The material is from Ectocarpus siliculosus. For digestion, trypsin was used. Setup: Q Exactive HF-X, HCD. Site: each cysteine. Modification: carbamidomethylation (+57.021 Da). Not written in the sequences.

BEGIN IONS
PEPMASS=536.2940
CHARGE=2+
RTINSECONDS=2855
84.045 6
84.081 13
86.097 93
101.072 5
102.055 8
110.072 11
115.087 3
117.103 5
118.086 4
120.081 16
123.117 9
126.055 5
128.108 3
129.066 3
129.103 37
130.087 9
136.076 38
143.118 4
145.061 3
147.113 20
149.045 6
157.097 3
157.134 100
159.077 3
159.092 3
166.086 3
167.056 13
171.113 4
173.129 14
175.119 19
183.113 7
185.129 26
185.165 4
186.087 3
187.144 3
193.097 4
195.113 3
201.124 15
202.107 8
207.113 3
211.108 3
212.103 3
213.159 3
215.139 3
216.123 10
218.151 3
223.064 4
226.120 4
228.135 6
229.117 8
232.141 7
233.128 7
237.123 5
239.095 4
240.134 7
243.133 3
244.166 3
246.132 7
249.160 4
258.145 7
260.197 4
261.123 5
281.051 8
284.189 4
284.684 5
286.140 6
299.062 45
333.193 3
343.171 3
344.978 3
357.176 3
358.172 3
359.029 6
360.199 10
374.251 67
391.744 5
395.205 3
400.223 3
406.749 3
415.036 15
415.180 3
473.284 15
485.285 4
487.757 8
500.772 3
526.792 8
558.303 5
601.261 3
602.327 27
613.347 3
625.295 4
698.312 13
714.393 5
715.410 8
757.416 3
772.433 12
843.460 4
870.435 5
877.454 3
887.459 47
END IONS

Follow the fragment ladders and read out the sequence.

At charge 2+, a precursor m/z of 536.2940 gives a neutral mass of 1070.573 Da.

We read the y series from the C-terminus, starting from water plus a proton (19.018):
y1 175.119: +156.101 = R
y2 232.141: +57.022 = G
y3 360.199: +128.058 = Q
y4 473.284: +113.085 = L/I
y5 602.327: +129.043 = E
y6 715.410: +113.083 = L/I
y7 772.433: +57.023 = G
y8 887.459: +115.026 = a gap consistent with D
From the end of the y ladder to the whole peptide (MH+): 184.12 = a gap consistent with A + L/I

The b-ion series, read from the N-terminus, with a start of 1.007 (one proton):
b2 185.129: +184.122 = a gap consistent with A + L/I
b4 357.176: +172.047 = a gap consistent with D + G

These singly charged ions give only part of the sequence: [gap 184.122][gap 115.026]GLELQGR. Mass does not tell L from I, so L stands for either.

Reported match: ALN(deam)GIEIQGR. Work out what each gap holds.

Gap 184.122 -> AL (184.121)
Gap 115.026 -> N(deam) (115.027)
Total: 1070.572 Da calculated, 1070.573 Da from the precursor.

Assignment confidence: near certain
Fragment annotation:
84.045 → Imm-E-H2O
86.097 → Imm-L/I
101.072 → Imm-Q
102.055 → Imm-E
157.134 → a2
175.119 → y1
185.129 → b2
232.141 → y2
286.140 → internal LN(deam)G
343.171 → y3-NH3
357.176 → b4
360.199 → y3
415.180 → internal N(deam)GIE
473.284 → y4
500.772 → y9 2+
602.327 → y5
715.410 → y6
772.433 → y7
870.435 → y8-NH3
887.459 → y8